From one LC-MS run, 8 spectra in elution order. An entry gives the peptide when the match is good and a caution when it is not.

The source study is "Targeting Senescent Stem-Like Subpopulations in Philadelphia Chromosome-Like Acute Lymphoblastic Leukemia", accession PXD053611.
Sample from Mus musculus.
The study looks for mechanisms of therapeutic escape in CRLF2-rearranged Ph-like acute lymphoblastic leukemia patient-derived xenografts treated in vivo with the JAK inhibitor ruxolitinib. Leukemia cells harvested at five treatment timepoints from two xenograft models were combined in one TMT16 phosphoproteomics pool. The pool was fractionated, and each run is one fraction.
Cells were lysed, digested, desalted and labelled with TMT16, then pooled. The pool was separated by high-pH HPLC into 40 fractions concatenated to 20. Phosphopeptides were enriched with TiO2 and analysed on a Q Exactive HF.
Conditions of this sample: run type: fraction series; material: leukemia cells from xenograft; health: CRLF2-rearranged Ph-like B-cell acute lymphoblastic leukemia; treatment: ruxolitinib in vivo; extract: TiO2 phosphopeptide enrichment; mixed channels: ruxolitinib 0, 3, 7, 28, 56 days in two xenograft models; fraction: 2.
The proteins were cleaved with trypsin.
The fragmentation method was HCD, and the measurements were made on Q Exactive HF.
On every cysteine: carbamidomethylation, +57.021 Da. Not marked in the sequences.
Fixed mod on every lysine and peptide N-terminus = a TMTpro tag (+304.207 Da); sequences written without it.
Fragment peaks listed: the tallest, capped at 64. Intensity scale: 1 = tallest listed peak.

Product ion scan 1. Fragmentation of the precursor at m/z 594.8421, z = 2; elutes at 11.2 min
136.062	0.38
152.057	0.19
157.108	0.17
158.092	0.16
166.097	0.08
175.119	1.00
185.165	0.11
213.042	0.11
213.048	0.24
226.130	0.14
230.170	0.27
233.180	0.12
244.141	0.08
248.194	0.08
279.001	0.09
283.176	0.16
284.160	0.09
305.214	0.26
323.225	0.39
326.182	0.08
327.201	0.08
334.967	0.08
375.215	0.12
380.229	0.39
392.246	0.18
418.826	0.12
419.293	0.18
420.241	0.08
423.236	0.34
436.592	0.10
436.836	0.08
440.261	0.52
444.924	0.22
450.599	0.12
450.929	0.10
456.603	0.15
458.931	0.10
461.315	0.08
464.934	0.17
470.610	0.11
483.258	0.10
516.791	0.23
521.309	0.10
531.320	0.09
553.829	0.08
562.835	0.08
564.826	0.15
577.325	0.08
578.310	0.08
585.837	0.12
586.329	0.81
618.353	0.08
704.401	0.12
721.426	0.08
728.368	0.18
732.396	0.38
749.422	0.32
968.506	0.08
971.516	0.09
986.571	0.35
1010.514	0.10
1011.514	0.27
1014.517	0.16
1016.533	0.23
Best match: no confident match

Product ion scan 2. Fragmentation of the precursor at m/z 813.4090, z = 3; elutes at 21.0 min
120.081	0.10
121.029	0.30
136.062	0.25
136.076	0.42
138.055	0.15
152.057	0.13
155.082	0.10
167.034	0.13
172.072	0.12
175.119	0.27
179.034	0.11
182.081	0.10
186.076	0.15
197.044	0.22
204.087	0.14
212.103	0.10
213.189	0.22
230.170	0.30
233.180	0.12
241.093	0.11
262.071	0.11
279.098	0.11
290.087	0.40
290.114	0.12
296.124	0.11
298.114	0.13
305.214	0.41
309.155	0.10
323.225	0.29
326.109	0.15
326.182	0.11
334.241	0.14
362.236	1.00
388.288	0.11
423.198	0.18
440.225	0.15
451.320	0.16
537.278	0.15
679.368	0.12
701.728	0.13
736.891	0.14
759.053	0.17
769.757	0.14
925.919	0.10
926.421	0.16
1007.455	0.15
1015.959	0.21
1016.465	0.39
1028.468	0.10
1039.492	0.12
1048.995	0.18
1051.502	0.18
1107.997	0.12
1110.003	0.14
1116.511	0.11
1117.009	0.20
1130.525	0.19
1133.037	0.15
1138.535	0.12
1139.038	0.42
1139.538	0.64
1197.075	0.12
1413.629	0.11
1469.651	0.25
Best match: no peptide assigned

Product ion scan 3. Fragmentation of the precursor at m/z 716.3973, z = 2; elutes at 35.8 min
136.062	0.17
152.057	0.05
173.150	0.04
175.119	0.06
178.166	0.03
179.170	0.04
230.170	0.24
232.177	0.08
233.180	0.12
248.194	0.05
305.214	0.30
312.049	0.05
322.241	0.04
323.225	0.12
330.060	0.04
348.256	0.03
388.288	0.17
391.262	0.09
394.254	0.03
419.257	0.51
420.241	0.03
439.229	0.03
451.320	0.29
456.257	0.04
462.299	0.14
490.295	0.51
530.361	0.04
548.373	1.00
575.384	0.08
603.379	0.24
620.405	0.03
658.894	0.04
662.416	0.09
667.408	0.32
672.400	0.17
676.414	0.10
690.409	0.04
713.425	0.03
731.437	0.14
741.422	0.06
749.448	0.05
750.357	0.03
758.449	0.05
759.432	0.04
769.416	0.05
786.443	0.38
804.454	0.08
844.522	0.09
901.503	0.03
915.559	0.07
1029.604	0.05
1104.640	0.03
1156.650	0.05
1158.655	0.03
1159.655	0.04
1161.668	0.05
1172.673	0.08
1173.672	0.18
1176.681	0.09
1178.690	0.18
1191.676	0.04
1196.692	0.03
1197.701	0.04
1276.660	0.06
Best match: NALS[Phospho]NPK
Estimated probability: 85%
What each peak is: y2 = 548.373, b2 = 490.295, b1 = 419.257, b5-H3PO4 = 786.443, precursor-H3PO4++ = 667.408, tag ion = 305.214, y1 = 451.320, b3 = 603.379, b4-H3PO4 = 672.400, y4-H3PO4 = 731.437, a2 = 462.299, y3 = 662.416, a1 = 391.262, y5-H3PO4 = 844.522, a3 = 575.384, y6-H3PO4 = 915.559, y2-H2O = 530.361

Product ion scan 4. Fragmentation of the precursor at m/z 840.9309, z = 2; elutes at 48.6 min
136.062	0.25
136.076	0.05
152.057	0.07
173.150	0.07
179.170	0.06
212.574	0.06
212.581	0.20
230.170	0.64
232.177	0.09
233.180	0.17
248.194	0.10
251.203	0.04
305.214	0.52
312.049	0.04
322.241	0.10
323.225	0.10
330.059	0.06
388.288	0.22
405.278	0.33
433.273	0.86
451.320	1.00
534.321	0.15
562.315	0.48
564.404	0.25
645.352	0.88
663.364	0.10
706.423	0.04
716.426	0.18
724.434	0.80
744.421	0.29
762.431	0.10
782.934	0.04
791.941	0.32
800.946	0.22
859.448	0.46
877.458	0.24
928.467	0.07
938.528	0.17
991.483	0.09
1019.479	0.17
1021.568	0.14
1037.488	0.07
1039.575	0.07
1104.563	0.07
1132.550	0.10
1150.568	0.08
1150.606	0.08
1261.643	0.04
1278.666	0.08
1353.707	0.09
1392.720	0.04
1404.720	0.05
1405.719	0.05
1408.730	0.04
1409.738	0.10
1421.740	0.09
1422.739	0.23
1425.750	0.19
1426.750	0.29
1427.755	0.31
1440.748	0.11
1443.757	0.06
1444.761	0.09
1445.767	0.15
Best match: QET[Phospho]VDCLK
Estimated probability: 98%
What each peak is: y1 = 451.320, b3-H3PO4 = 645.352, b1 = 433.273, y3 = 724.434, tag ion = 305.214, b2 = 562.315, b5-H3PO4 = 859.448, a1 = 405.278, precursor-H3PO4++ = 791.941, b4-H3PO4 = 744.421, y2 = 564.404, y5 = 938.528, b6-H3PO4 = 1019.479, a2 = 534.321, y6-H3PO4 = 1021.568, y7-H3PO4 = 1150.606, y3-H2O = 706.423

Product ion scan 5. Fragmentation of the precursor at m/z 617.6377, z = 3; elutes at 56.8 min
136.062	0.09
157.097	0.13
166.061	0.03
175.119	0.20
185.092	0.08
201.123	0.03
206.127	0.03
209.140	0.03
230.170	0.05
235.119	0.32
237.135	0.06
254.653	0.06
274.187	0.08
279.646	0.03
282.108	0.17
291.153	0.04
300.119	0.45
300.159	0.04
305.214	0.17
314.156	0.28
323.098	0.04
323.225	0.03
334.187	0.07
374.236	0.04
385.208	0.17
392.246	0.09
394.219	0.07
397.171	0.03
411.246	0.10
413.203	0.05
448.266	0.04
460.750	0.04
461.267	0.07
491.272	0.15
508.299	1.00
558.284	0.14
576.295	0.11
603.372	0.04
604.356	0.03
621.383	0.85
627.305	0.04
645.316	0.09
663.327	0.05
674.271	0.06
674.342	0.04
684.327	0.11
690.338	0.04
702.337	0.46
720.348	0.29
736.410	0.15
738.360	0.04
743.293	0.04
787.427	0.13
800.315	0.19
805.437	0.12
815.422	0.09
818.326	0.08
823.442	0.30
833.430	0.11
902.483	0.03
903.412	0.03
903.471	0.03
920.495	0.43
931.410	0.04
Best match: SS[Phospho]DSGLPSDIPHVR
Estimated probability: 90%
Other contenders: S[Phospho]SDSGLPSDIPHVR (10%)
The fragments leave the site open.
What each peak is (best match): y4 = 508.299, y5 = 621.383, int PSD = 300.119, y8 = 920.495, int PH = 235.119, y7 = 823.442, b5-H3PO4 = 720.348, y1 = 175.119, b5-H2O = 800.315, int PSD-H2O = 282.108, tag ion = 305.214, y6 = 736.410, y4-NH3 = 491.272, int PS-CO = 157.097, y7-H2O = 805.437, b3-H3PO4 = 576.295, b6-H3PO4 = 833.430, y3 = 411.246, b1 = 392.246, y2 = 274.187, b5 = 818.326, int PS = 185.092, b2-H3PO4 = 461.267, y3-NH3 = 394.219, int PHV = 334.187, y4++ = 254.653, int HV = 237.135, b3 = 674.271, b4-H3PO4 = 663.327, int LPSD = 413.203, y8++ = 460.750, b6 = 931.410, b4-H2O = 743.293, a6 = 903.412, int HV-CO = 209.140, y8-H2O = 902.483, y3++ = 206.127, y8-NH3 = 903.471, y5-NH3 = 604.356

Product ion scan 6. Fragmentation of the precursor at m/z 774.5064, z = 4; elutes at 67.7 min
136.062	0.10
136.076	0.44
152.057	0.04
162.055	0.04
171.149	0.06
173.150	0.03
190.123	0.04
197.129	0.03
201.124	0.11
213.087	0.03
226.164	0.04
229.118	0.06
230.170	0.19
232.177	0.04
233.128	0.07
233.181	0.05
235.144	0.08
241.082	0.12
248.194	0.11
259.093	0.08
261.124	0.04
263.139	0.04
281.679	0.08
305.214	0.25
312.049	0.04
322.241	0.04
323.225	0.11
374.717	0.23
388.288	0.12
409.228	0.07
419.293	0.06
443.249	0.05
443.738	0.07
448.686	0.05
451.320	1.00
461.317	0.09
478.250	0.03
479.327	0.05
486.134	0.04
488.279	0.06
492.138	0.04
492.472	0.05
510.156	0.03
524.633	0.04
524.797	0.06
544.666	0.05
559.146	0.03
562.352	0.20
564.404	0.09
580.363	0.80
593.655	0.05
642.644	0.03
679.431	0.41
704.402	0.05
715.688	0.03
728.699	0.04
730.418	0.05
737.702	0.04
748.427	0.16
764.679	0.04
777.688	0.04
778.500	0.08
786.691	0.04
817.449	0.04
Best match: unassigned

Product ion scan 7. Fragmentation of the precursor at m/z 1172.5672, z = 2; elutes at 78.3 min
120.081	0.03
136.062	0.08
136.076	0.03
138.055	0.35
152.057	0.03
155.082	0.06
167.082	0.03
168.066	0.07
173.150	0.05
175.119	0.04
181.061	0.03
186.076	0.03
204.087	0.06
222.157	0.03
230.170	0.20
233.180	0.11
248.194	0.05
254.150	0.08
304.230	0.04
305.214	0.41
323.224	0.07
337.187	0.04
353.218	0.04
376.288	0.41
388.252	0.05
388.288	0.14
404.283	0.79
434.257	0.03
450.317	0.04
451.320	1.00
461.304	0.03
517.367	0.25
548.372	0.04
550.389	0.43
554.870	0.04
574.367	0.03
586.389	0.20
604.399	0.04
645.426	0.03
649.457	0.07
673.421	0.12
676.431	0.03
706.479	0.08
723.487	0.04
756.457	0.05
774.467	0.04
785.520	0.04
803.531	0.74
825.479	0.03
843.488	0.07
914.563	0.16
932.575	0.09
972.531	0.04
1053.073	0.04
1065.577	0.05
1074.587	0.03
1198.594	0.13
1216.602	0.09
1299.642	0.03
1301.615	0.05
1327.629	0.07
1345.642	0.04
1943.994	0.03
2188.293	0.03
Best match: VLSS[Phospho]TS[Phospho]EEDEPGVVK
Estimated probability: 65%
Other contenders: VLSST[Phospho]S[Phospho]EEDEPGVVK (20%); VLS[Phospho]STS[Phospho]EEDEPGVVK (10%)
The fragments leave the site open.
What each peak is (best match): y1 = 451.320, b1 = 404.283, y5 = 803.531, y2 = 550.389, tag ion = 305.214, a1 = 376.288, b2 = 517.367, b3-H2O = 586.389, y6-H2O = 914.563, b4-H3PO4 = 673.421, y6 = 932.575, int PGV = 254.150, y4 = 706.479, y3 = 649.457, int PG = 155.082, b3 = 604.399, int PGVV = 353.218, b5-H3PO4 = 774.467

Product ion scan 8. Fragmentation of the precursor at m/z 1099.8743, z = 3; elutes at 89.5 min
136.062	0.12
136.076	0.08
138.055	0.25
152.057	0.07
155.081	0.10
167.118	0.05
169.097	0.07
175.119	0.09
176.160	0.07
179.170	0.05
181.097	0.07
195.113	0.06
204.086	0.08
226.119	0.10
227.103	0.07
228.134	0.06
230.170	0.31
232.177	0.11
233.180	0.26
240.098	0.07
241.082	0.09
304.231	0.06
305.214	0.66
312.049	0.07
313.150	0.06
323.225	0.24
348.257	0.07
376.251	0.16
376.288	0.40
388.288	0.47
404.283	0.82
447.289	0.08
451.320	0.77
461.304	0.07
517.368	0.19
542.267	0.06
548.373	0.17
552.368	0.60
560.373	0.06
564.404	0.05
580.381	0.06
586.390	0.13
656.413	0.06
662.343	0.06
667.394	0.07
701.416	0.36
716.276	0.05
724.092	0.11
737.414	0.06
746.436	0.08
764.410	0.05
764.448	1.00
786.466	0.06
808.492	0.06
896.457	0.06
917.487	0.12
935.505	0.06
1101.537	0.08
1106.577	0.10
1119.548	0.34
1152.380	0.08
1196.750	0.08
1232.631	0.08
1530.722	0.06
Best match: VIS[Phospho]DSESDIGGS[Phospho]DVEFKPDTK
Estimated probability: 90%
Other contenders: VISDS[Phospho]ESDIGGS[Phospho]DVEFKPDTK (5%)
The fragments leave the site open.
What each peak is (best match): y4 = 764.448, b1 = 404.283, y1 = 451.320, tag ion = 305.214, y2 = 552.368, a1 = 376.288, b4-H3PO4 = 701.416, b8-H3PO4 = 1119.548, b2 = 517.368, b3-H3PO4 = 586.390, b6-H3PO4 = 917.487, y5 = 1196.750, y4-H2O = 746.436, b9-H3PO4 = 1232.631, y3 = 667.394, y8++ = 786.466, int FK = 580.381, int VEFK = 808.492, int IGG = 228.134